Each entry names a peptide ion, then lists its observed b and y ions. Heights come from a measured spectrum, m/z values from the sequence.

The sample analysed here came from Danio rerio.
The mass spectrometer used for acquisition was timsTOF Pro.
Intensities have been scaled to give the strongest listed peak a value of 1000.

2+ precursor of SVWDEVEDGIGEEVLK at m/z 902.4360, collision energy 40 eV
373.187   650 b3+
488.214   1000 b4+
488.308   987 y4+
617.257   150 b5+
617.350   675 y5+
674.372   112 y6+
716.325   112 b6+
787.456   675 y7+
844.477   137 y8+
845.368   112 b7+
959.504   488 y9+
960.395   438 b8+
1017.416   137 b9+
1088.547   162 y10+
1130.500   238 b10+
1187.615   288 y11+
1316.658   112 y12+
1431.685   137 y13+

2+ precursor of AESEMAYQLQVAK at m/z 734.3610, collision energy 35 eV
288.119   239 b3+
317.218   316 y3+
417.162   226 b4+
445.277   148 y4+
548.202   226 b5+
558.361   522 y5+
619.239   303 b6+
686.420   374 y6+
782.303   219 b7+
849.483   1000 y7+
910.361   77 b8+
920.520   510 y8+
1051.560   142 y9+
1180.603   206 y10+
1267.635   84 y11+
1321.609   90 b12+

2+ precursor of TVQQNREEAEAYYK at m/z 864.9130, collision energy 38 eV
310.176   1000 y2+
329.182   75 b3+
457.241   144 b4+
473.239   343 y3+
544.277   500 y4+
673.319   137 y5+
727.385   110 b6+
744.356   62 y6+
856.427   144 b7+
985.470   233 b8+
1002.441   89 y8+
1056.507   377 b9+
1185.549   247 b10+
1256.587   288 b11+
1419.650   233 b12+

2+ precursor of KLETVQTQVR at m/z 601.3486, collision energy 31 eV
242.186   214 b2+
371.229   369 b3+
402.246   274 y3+
472.277   310 b4+
503.294   607 y4+
571.345   256 b5+
631.352   1000 y5+
699.404   256 b6+
730.421   762 y6+
800.451   125 b7+
831.468   845 y7+
928.510   54 b8+
960.511   613 y8+
1073.595   458 y9+

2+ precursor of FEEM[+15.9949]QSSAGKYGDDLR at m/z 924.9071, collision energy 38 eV
277.118   886 b2+
288.203   1000 y2+
403.230   220 y3+
406.161   288 b3+
518.257   364 y4+
575.278   500 y5+
738.342   83 y6+
866.437   288 y7+
923.458   99 y8+
926.356   182 b8+
994.495   144 y9+
1111.472   182 b10+
1274.536   220 b11+
1443.653   83 y13+

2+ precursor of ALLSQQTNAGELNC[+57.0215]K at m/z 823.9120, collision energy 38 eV
298.213   428 b3+
307.143   482 y2+
385.245   554 b4+
421.186   393 y3+
513.303   554 b5+
534.270   679 y4+
641.362   447 b6+
663.313   536 y5+
720.334   768 y6+
742.409   259 b7+
791.372   536 y7+
856.452   214 b8+
905.415   634 y8+
927.489   330 b9+
984.511   562 b10+
1006.462   1000 y9+
1113.553   179 b11+
1134.521   634 y10+
1226.638   80 b12+
1262.579   205 y11+
1349.611   232 y12+
1462.695   428 y13+